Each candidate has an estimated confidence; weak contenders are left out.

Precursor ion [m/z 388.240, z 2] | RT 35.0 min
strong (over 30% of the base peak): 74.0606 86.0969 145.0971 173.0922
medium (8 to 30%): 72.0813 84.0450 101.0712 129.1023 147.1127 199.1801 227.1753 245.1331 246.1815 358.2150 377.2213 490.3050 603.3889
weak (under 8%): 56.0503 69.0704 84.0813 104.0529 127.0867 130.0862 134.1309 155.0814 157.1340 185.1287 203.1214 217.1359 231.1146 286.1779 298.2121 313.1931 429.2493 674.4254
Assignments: {"y1 +K": 147.11, "y2 +V": 246.18, "y3 +M": 377.22, "y4 +I": 490.31, "y5 +I": 603.39, "y6 +A": 674.43, "b2 +TA": 173.09, "b3 +I": 286.18, "y1-H2O": 129.10, "y1-NH3": 130.09, "b2-H2O": 155.08, "a1": 74.06, "a2": 145.10, "internal AI-CO": 157.13, "internal AI": 185.13, "internal II-CO": 199.18, "internal MV-CO": 203.12, "internal IM-CO": 217.14, "internal II": 227.18, "internal MV": 231.11, "internal IM": 245.13, "internal AII": 298.21, "internal IIM": 358.22, "internal AIIM": 429.25, "imm. V": 72.08, "imm. K-NH3": 84.08, "imm. L/I": 86.10, "imm. M": 104.05}
Rank 1: TAIIMVK
Estimated probability: 99%
Alternative assignments: n/a
Mods: none
Formula: C35H66N8O9S
Calculated mass: 774.4673 Da
Explained intensity: 91%
Backbone bonds with an ion: 6 of 6
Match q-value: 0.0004
Residues the ladder does not order: none

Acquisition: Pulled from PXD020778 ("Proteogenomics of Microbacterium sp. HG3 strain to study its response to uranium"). Sample from Microbacterium sp. Recorded for this sample: strain: HG3. enzyme=trypsin. Spectra were acquired on Q Exactive HF.